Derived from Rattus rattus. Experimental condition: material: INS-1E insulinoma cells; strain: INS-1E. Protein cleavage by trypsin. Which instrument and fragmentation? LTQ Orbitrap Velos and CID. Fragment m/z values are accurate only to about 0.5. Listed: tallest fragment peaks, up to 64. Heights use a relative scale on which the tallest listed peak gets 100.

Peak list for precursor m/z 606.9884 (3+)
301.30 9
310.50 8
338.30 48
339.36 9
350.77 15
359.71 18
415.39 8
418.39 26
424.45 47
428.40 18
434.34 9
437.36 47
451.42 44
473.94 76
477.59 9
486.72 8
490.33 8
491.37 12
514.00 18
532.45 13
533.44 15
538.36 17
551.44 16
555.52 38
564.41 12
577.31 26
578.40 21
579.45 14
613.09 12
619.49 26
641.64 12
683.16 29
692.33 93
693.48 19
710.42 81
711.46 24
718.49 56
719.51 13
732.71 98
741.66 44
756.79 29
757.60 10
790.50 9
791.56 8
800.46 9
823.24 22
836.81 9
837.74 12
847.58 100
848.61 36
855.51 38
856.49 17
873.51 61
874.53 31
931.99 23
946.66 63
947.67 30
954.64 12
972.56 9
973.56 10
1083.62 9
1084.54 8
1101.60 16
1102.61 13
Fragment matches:
m/z 338.30: y2 +YR
m/z 437.36: y3 +V
m/z 538.36: y4 +T
m/z 710.42: y6 +DG
m/z 873.51: y7 +Y
m/z 972.56: y8 +V
m/z 1101.60: y9 +E
m/z 551.44: y9^2
m/z 418.39: b1 +[iTRAQ8plex]-I
m/z 532.45: b2 +N
m/z 619.49: b3 +S
m/z 718.49: b4 +V
m/z 847.58: b5 +E
m/z 946.66: b6 +V
m/z 473.94: b6^2
m/z 555.52: b7^2 +Y
m/z 613.09: b8^2 +D
m/z 641.64: b9^2 +G
m/z 741.66: b11^2 +TV
m/z 823.24: b12^2 +Y
m/z 1083.62: y9-H2O
m/z 415.39: b5-H2O^2
m/z 683.16: b10-H2O^2
m/z 732.71: b11-H2O^2
m/z 711.46: y6 isotope
m/z 719.51: b4 isotope
m/z 848.61: b5 isotope
m/z 874.53: y7 isotope
m/z 947.67: b6 isotope
m/z 1102.61: y9 isotope
Rank 1: [iTRAQ8plex]-INSVEVYDGTVYR (prob. 0.99)
Elemental formula: C74[13C]7H127N20[15N]O26
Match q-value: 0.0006
Residues the ladder does not order: none